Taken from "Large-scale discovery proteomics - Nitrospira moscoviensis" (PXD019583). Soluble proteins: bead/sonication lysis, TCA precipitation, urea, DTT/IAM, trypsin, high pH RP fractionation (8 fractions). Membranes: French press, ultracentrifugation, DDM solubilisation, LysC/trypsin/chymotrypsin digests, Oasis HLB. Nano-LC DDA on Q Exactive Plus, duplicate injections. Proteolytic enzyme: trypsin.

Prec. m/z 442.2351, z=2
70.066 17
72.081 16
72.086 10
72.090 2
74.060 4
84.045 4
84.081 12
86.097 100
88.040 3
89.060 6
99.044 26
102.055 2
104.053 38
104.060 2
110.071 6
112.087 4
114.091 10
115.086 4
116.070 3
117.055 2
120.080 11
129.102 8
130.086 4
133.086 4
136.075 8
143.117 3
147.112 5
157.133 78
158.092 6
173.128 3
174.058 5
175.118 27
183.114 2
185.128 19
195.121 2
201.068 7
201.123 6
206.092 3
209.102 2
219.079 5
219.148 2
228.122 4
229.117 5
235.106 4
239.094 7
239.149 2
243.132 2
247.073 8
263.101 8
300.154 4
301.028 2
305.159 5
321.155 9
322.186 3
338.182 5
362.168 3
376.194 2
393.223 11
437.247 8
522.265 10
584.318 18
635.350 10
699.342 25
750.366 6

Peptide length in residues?
7 residues in total.

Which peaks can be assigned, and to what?
175.12 → y1+ +R
338.18 → y2+ +Y
437.25 → y3+ +V
584.32 → y4+ +F
699.34 → y5+ +D
185.13 → b2+ +AL
300.15 → b3+ +D
158.09 → y1-NH3+
321.16 → y2-NH3+
157.13 → a2+
201.12 → internal-LD-CO
229.12 → internal-LD
235.11 → internal-DF-CO
263.10 → internal-DF
362.17 → internal-DFV
72.08 → imm V
86.10 → imm L/I
88.04 → imm D
112.09 → imm R-NH3
120.08 → imm F
136.08 → imm Y

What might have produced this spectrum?
ALDFVYR
Probability correct: 98%